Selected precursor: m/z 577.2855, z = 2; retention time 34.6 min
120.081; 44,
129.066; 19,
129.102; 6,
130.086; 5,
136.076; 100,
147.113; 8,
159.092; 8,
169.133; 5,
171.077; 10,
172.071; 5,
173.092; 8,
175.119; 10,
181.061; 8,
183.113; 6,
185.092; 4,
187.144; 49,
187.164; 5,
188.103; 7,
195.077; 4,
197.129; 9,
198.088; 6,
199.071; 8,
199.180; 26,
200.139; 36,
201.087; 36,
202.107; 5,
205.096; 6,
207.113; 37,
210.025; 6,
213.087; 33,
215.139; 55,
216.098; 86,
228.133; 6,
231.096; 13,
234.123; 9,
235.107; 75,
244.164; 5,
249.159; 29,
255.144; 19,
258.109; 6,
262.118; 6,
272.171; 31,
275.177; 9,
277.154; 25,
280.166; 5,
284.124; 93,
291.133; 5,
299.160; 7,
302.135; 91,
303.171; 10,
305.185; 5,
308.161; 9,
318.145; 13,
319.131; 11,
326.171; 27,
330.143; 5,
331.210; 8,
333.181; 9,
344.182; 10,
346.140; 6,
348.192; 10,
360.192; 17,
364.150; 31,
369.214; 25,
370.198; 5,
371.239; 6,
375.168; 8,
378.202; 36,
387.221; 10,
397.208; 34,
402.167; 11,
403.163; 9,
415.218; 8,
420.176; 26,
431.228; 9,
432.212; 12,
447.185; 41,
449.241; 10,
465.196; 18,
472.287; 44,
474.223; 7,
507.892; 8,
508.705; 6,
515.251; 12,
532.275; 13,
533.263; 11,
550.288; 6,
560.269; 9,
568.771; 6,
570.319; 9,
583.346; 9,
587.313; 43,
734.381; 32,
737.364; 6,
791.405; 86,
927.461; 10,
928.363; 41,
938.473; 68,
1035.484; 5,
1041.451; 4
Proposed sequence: TNFGFDTVPR
Posterior probability: 0.99
Formula: C52H76N14O16; Calculated monoisotopic mass: 1152.5564 Da; Share of listed intensity explained: 28%; From protein: Flagellar L-ring protein (flgH, P0A6S1); Location: 102-111; Taxon: Escherichia coli; Neutral mass: 1152.556 Da
Fragment ions: {"imm. F": 120.081, "y1": 175.119, "a2": 188.103, "b2-18": 198.088, "b2-17": 199.071, "b2": 216.098, "y2-17": 255.144, "y2": 272.171, "b3-17": 346.140, "int. FDT": 364.150, "y3": 371.239, "b4-17": 403.163, "y4": 472.287, "prec-17(2+)": 568.771, "y5": 587.313, "y6": 734.381, "y7": 791.405, "y8": 938.473, "y9-17": 1035.484}

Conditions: Species listed for the study: Escherichia coli and Saccharomyces cerevisiae. Experimental condition: material: recombinant Trx-Pol32 RBM (aa 248-264) fusion protein expressed in E. coli; treatment: in vitro kinase reaction with TAP-tagged Cdc7. Enzyme: trypsin. Mass spectrometer Orbitrap Exploris 480, fragmentation HCD.